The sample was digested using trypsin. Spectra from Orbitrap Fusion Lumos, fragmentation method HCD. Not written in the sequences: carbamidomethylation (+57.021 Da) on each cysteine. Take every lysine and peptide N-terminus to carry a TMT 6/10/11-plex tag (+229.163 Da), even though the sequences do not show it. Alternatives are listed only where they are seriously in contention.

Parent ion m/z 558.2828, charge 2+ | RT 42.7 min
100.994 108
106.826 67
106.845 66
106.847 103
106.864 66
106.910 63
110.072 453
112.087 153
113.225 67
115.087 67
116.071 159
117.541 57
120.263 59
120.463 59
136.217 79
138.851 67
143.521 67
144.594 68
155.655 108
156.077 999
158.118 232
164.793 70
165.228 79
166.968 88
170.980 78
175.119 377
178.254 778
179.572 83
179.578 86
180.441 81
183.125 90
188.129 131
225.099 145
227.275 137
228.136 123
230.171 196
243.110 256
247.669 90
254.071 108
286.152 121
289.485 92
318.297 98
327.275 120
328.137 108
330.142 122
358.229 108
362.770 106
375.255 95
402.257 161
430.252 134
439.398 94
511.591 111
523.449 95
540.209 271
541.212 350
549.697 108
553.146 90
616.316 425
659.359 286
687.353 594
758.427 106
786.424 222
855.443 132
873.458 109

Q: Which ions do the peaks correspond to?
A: {"110.07": "imm(H)", "156.08": "y1+", "225.10": "y2-H2O+", "228.14": "GAV internal", "230.17": "tag ion", "243.11": "y2+", "330.14": "y3+", "402.26": "a2+", "430.25": "b2+", "616.32": "b4+", "659.36": "a5+", "687.35": "b5+", "758.43": "a6+", "786.42": "b6+", "855.44": "b7-H2O+", "873.46": "b7+"}

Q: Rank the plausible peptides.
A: AEEGAVSSH
Chance of being right: 0.99